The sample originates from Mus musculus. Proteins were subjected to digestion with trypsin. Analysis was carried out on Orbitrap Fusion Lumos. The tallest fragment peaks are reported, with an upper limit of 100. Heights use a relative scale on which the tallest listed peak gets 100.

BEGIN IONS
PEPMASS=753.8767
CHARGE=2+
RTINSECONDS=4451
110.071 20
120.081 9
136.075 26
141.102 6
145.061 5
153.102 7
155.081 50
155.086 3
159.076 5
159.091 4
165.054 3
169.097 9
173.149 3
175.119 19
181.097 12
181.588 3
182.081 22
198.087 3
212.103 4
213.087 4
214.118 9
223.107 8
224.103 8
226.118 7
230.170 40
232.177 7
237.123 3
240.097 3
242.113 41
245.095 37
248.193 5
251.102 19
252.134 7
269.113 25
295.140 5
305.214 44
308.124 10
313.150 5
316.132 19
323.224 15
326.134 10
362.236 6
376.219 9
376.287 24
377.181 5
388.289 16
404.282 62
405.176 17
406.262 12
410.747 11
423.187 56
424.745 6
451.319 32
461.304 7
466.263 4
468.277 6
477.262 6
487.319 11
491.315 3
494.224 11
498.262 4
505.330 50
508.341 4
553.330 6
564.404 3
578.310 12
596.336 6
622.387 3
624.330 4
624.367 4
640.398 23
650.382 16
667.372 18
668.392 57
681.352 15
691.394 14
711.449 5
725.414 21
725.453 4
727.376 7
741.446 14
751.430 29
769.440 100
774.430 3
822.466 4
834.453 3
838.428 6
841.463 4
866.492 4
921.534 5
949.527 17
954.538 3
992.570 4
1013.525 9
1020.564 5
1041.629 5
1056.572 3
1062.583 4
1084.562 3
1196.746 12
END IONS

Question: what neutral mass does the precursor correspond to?
By the relation M = (m/z − 1.00728) × 2, M is 1505.739 Da.

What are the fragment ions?
* 136.075 = Y immonium
* 141.102 = AP-CO internal
* 145.061 = GS internal
* 155.081 = PG internal
* 169.097 = AP internal
* 182.081 = y1
* 224.103 = PGS-H2O internal
* 226.118 = APG internal
* 242.113 = PGS internal
* 245.095 = PM(+15.99) internal
* 251.102 = y2-H2O
* 269.113 = y2
* 305.214 = cleaved tag
* 308.124 = y3-H2O
* 313.150 = APGS internal
* 316.132 = PM(+15.99)A internal
* 326.134 = y3
* 376.287 = a1
* 404.282 = b1
* 405.176 = y4-H2O
* 423.187 = y4
* 487.319 = b2-H2O
* 494.224 = y5
* 505.330 = b2
* 640.398 = a3
* 650.382 = b3-H2O
* 668.392 = b3
* 741.446 = a4
* 751.430 = b4-H2O
* 769.440 = b4
* 866.492 = b5
* 949.527 = b6-CH4SO
* 1013.525 = b6
* 1020.564 = b7-CH4SO
* 1056.572 = a7
* 1084.562 = b7

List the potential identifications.
(+304.21)-VTYTPM(+15.99)APGSY (0.98)

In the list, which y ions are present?
y1, y2, y3, y4 and y5.

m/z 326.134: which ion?
m/z 326.134 is assigned as y3, that is, the last 3 residues (GSY), charge 1+.